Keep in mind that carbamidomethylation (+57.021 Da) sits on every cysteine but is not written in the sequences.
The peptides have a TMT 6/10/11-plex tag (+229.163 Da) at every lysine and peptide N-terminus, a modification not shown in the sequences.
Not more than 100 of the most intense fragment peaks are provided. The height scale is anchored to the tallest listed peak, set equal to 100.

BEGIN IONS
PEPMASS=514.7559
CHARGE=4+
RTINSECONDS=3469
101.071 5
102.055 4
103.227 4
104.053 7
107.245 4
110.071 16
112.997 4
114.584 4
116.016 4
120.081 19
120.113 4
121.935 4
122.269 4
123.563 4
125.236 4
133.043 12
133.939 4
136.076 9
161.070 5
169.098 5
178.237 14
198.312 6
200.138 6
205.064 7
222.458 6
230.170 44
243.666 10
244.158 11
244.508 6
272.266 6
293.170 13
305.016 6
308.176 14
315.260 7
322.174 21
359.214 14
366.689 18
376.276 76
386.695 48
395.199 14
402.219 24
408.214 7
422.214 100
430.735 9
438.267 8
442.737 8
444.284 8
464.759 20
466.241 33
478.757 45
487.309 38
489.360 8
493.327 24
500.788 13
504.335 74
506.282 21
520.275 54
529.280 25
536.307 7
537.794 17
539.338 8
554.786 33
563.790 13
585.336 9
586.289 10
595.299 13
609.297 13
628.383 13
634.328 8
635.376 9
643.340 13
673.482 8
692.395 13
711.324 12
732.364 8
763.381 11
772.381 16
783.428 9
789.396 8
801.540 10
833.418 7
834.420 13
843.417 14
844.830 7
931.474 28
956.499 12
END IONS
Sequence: EFHEAITCM(ox)GMQK (confidence 0.99)
Molecular formula: C82[13C]8H144N20[15N]2O26S3 | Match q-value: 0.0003
Fragment assignments: b5++ 422.214, y1 376.276, y2 504.335, b7-H2O++ 520.275, b4++ 386.695, b6++ 478.757, tag ion 230.170, y2-NH3 487.309, b7++ 529.280, b2 506.282, b3++ 322.174, immonium F 120.081, b4 772.381, immonium H 110.071, b1 359.214, b5 843.417, y4 692.395, b3 643.340, b8++ 609.297, immonium C(cam) 133.043, b10++ 711.324, b6 956.499, y2-NH3++ 244.158, y3 635.376, int. M(ox)G 205.064, immonium M 104.053, immonium Q 101.071, immonium E 102.055

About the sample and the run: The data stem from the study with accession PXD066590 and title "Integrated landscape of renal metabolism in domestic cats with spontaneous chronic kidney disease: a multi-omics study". The sample originates from Felis catus. Experimental condition: material: kidney medulla. Digestion was done with trypsin. Mass spectrometer: Orbitrap Fusion Lumos.